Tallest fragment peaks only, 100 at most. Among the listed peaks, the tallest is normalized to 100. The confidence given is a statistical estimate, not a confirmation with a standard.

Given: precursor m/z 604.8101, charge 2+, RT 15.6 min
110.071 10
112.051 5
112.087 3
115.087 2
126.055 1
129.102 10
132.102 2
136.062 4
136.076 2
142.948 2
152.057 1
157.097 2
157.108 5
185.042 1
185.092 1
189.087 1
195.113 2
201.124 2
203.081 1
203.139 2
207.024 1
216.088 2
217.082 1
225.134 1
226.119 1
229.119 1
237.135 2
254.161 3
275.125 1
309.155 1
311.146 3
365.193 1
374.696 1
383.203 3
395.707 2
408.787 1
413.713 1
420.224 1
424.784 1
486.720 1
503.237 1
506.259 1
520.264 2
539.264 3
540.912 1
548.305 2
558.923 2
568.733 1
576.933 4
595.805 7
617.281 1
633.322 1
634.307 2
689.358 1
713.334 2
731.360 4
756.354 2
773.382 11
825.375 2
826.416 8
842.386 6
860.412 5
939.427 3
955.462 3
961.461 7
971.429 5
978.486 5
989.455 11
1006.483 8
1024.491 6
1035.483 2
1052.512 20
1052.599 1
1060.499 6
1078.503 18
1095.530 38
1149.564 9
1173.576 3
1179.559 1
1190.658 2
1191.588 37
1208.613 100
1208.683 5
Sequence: RPEHNRSEAL (secure)
Mods: none | Calculated mass: 1207.6058 Da | Error: -0.1 ppm | Bond coverage: 8 of 9 | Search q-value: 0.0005 | Source protein: Methionine-R-sulfoxide reductase B1 (MSRB1, Q9NZV6) | Residues: 58-67 | Species: Homo sapiens
Assigned peaks: 1208.613 = parent; 1052.512 = y9; 989.455 = b8-NH3; 773.382 = b6-NH3; 110.071 = Imm-H; 1006.483 = b8; 826.416 = y7; 595.805 = parent-H2O²⁺; 1060.499 = b9-NH3; 978.486 = a8; 860.412 = b7-NH3; 955.462 = y8; 254.161 = b2; 112.087 = Imm-R-NH3; 383.203 = b3; 539.264 = b9²⁺; 520.264 = b4; 395.707 = b6²⁺; 1035.483 = y9-NH3; 203.139 = y2; 237.135 = b2-NH3; 634.307 = b5; 132.102 = y1; 503.237 = b4-NH3; 689.358 = y6; 617.281 = b5-NH3; 413.713 = y7²⁺; 365.193 = b3-H2O

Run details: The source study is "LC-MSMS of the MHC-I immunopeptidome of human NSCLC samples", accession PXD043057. Origin (species): Homo sapiens. Sample details: material: lung tumor tissue; clinical group: non-small cell lung carcinoma; extract: MHC class I immunoprecipitation (W6/32), eluted peptides. Protease: none. Acquisition was done on orbitrap.